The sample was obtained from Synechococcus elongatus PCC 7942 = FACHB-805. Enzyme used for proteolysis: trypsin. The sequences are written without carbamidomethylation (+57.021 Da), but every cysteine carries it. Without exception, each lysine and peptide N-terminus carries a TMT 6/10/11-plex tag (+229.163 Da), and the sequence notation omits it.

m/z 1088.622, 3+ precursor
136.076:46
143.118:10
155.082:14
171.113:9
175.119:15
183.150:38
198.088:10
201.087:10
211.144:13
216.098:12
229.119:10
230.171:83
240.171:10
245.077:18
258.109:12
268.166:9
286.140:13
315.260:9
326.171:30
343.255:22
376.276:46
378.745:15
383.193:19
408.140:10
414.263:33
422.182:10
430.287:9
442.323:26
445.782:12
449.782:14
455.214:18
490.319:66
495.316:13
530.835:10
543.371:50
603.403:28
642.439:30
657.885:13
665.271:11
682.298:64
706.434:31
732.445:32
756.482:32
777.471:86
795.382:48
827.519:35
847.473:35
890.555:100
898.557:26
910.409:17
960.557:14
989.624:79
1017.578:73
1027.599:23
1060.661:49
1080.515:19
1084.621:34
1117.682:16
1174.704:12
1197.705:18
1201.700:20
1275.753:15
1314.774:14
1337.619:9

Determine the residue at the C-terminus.
K (lysine).

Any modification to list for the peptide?
No, there is none to report.

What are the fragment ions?
m/z 376.276: y1 +K
m/z 490.319: y2 +N
m/z 603.403: y3 +I
m/z 732.445: y4 +E
m/z 847.473: y5 +D
m/z 960.557: y6 +L
m/z 1017.578: y7 +G
m/z 1201.700: y9 +LA
m/z 1314.774: y10 +L
m/z 343.255: b1 +I
m/z 442.323: b2 +V
m/z 543.371: b3 +T
m/z 706.434: b4 +Y
m/z 777.471: b5 +A
m/z 890.555: b6 +L
m/z 989.624: b7 +V
m/z 1060.661: b8 +A
m/z 1117.682: b9 +G
m/z 1174.704: b10 +G
m/z 1275.753: b11 +T
m/z 315.260: a1
m/z 143.118: VA-CO internal
m/z 155.082: GP internal
m/z 171.113: VA internal
m/z 183.150: PI-CO internal
m/z 198.088: GGT-H2O internal
m/z 211.144: PI internal
m/z 216.098: GGT internal
m/z 229.119: ID internal
m/z 245.077: DE internal
m/z 268.166: GPI internal
m/z 286.140: GLD internal
m/z 326.171: PID internal
m/z 383.193: GPID internal
m/z 408.140: DEY internal
m/z 455.214: PIDE internal
m/z 136.076: Imm-Y
m/z 230.171: whole tag

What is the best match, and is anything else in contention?
IVTYALVAGGTGPIDEYLLAGLDEINK
Match confidence: good, 90%
Probable co-eluting peptide: VTLVNAAEGLNTTIDVADDTYILDAAEEQGIDLPYSCR, charge 4, m/z 1089.55; its peaks: y1 175.119, y3 422.182, b2 430.287, b4 642.439, y5 682.298, b5 756.482, y6 795.382, b6 827.519, b7 898.557, y7 910.409, b8 1027.599, y9 1080.515, b9 1084.621, b10 1197.705, y11 1337.619